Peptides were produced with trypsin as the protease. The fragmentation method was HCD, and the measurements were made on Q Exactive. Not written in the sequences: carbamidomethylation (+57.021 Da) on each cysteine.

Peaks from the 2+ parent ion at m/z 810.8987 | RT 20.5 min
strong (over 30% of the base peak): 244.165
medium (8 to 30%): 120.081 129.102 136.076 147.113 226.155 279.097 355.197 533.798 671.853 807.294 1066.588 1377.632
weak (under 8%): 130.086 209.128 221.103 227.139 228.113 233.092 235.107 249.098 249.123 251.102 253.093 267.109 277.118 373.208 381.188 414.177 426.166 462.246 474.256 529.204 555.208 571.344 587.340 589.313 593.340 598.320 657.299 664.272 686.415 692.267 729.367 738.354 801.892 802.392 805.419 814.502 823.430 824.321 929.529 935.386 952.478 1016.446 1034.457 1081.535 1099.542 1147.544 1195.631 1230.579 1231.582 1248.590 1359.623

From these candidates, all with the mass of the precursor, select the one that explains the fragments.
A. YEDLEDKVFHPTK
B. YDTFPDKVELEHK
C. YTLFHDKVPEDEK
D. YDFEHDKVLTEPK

Answer: D

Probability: 0.99
Peak annotations: [(120.081, "immonium F"), (129.102, "y1-H2O"), (130.086, "y1-NH3"), (136.076, "immonium Y"), (147.113, "y1"), (226.155, "y2-H2O"), (227.139, "y2-NH3"), (244.165, "y2"), (249.098, "internal-EH-H2O"), (249.123, "internal-FE-CO"), (251.102, "a2"), (253.093, "internal-HD"), (267.109, "internal-EH"), (277.118, "internal-FE"), (279.097, "b2"), (355.197, "y3-H2O"), (373.208, "y3"), (381.188, "internal-HDK"), (414.177, "internal-FEH"), (426.166, "b3"), (474.256, "y4"), (529.204, "internal-DFEH"), (533.798, "y9(2+)"), (555.208, "b4"), (587.340, "y5"), (589.313, "y10-H2O(2+)"), (598.320, "y10(2+)"), (664.272, "a5"), (671.853, "y11(2+)"), (692.267, "b5"), (729.367, "y12(2+)"), (801.892, "p-H2O(2+)"), (802.392, "p-NH3(2+)"), (807.294, "b6"), (814.502, "y7"), (929.529, "y8"), (935.386, "b7"), (1016.446, "b8-H2O"), (1034.457, "b8"), (1066.588, "y9"), (1147.544, "b9"), (1195.631, "y10"), (1230.579, "b10-H2O"), (1231.582, "b10-H2O iso1"), (1248.590, "b10"), (1359.623, "b11-H2O"), (1377.632, "b11")]